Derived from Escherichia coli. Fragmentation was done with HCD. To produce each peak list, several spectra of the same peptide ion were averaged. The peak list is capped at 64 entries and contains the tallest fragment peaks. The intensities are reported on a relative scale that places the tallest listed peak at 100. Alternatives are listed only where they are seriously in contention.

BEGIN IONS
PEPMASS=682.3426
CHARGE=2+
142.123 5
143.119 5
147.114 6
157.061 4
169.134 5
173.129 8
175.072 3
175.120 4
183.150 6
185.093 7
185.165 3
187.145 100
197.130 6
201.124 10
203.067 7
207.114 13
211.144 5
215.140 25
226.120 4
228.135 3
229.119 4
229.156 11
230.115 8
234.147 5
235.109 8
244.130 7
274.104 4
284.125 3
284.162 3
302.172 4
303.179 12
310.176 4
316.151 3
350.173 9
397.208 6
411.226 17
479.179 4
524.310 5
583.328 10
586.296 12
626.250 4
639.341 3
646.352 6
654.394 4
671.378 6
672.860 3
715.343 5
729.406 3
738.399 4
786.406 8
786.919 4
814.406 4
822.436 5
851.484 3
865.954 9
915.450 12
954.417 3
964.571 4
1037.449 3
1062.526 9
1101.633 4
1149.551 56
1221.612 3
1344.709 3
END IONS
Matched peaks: 147.114: y1 | 173.129: int(IS-CO) | 187.145: a2 | 197.130: b2-H2O | 201.124: int(IS) | 207.114: int(SF-CO) | 215.140: b2 | 235.109: int(SF) | 284.162: b3-H2O | 302.172: b3 | 310.176: y2 | 411.226: y3 | 479.179: int(SFED) | 524.310: y4 | 671.378: y5 | 786.406: y6 | 915.450: y7 | 1062.526: y8 | 1149.551: y9
Peptide call: TISFEDFITYK - near certain
Chemical formula: C65H94N12O20
Theoretical neutral mass: 1362.6707 Da
Share of listed intensity explained: 57%
Protein: Ribosome-binding ATPase YchF (ychF, P0ABU2)
Protein positions: 321-331
Species: Escherichia coli